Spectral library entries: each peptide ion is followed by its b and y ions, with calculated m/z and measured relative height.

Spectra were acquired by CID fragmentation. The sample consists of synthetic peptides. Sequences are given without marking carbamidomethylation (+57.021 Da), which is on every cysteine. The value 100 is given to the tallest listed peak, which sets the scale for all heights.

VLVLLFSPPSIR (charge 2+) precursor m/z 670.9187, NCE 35
213.160 / 3 <b2>
312.228 / 6 <b3>
425.312 / 14 <b4>
458.766 / 1 <y8++>
472.288 / 3 <y4>
515.308 / 1 <y9++>
538.396 / 32 <b5>
564.842 / 7 <y10++>
569.341 / 100 <y5>
656.373 / 39 <y6>
685.465 / 22 <b6>
772.497 / 50 <b7>
803.441 / 67 <y7>
869.549 / 1 <b8>
916.525 / 19 <y8>
1029.609 / 9 <y9>
1128.678 / 2 <y10>
1166.718 / 1 <b11>

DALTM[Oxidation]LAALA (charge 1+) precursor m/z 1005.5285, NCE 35
661.323 / 2 <b6>
706.380 / 1 <y7>
732.360 / 7 <b7>
803.397 / 29 <b8>
916.481 / 100 <b9>

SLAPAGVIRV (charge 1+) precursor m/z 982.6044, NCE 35
369.213 / 2 <b4>
387.271 / 6 <y3>
440.250 / 2 <b5>
486.340 / 2 <y4>
497.272 / 9 <b6>
543.361 / 13 <y5>
596.340 / 29 <b7>
614.398 / 3 <y6>
709.424 / 13 <b8>
711.451 / 42 <y7>
782.488 / 22 <y8>
865.525 / 100 <b9>
895.572 / 5 <y9>

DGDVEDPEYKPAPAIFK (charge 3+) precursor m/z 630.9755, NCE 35
288.083 / 19 <b3>
294.181 / 3 <y2>
323.700 / 2 <y6++>
372.226 / 4 <y7++>
387.151 / 13 <b4>
436.274 / 2 <y8++>
478.302 / 1 <y4>
516.194 / 6 <b5>
517.805 / 12 <y9++>
574.741 / 2 <b10++>
575.355 / 4 <y5>
582.327 / 2 <y10++>
646.392 / 2 <y6>
688.366 / 33 <y12++>
707.312 / 3 <b13++>
742.831 / 2 <b14++>
743.445 / 35 <y7>
752.888 / 100 <y13++>
799.373 / 2 <b15++>
802.422 / 49 <y14++>
857.316 / 3 <b8>
859.935 / 33 <y15++>
871.540 / 3 <y8>
872.907 / 2 <b16++>
888.446 / 10 <y16++>
1020.379 / 2 <b9>
1034.603 / 4 <y9>

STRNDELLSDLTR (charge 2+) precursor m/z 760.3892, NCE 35
276.167 / 2 <y2>
345.188 / 6 <b3>
389.251 / 62 <y3>
459.231 / 4 <b4>
504.278 / 6 <y4>
566.267 / 2 <b10++>
574.258 / 66 <b5>
588.299 / 1 <y10++>
591.310 / 18 <y5>
666.349 / 3 <y11++>
673.333 / 2 <b12++>
703.301 / 21 <b6>
704.394 / 24 <y6>
716.873 / 6 <y12++>
816.385 / 11 <b7>
817.478 / 31 <y7>
929.469 / 17 <b8>
946.520 / 69 <y8>
1016.501 / 4 <b9>
1061.547 / 11 <y9>
1131.528 / 100 <b10>
1175.590 / 21 <y10>
1244.612 / 8 <b11>
1345.659 / 11 <b12>

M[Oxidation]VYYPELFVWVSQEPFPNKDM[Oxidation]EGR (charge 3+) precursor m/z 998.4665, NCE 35
410.174 / 11 <b3>
573.238 / 5 <b4>
775.849 / 1 <y13++>
825.383 / 1 <y14++>
912.417 / 1 <b7>
918.423 / 4 <y15++>
967.957 / 2 <y16++>
1041.491 / 6 <y17++>
1098.033 / 3 <y18++>
1162.554 / 2 <y19++>
1206.557 / 2 <y10>
1211.081 / 100 <y20++>
1292.612 / 46 <y21++>
1374.144 / 53 <y22++>
1423.678 / 2 <y23++>

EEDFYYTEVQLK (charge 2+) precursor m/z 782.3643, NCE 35
259.092 / 1 <b2>
260.197 / 2 <y2>
374.119 / 2 <b3>
388.255 / 10 <y3>
487.324 / 16 <y4>
521.188 / 5 <b4>
595.808 / 1 <y9++>
616.366 / 24 <y5>
653.322 / 2 <y10++>
684.251 / 18 <b5>
717.414 / 60 <y6>
847.314 / 13 <b6>
880.477 / 100 <y7>
948.362 / 5 <b7>
1043.541 / 61 <y8>
1077.405 / 6 <b8>
1176.473 / 8 <b9>
1190.609 / 7 <y9>
1304.532 / 5 <b10>
1305.636 / 12 <y10>
1417.616 / 5 <b11>

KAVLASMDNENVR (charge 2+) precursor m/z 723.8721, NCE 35
274.187 / 2 <y2>
299.208 / 7 <b3>
373.675 / 1 <y6++>
388.230 / 7 <y3>
412.292 / 19 <b4>
465.739 / 4 <b9++>
483.329 / 29 <b5>
517.273 / 4 <y4>
518.230 / 2 <y9++>
570.361 / 9 <b6>
574.772 / 2 <y10++>
587.282 / 1 <b11++>
624.306 / 2 <y11++>
631.316 / 40 <y5>
636.816 / 4 <b12++>
659.825 / 6 <y12++>
701.401 / 16 <b7>
746.343 / 27 <y6>
816.428 / 26 <b8>
877.383 / 33 <y7>
930.471 / 3 <b9>
964.415 / 100 <y8>
1035.452 / 92 <y9>
1059.514 / 7 <b10>
1148.536 / 48 <y10>
1173.557 / 3 <b11>
1247.605 / 24 <y11>
1272.625 / 8 <b12>
1318.642 / 21 <y12>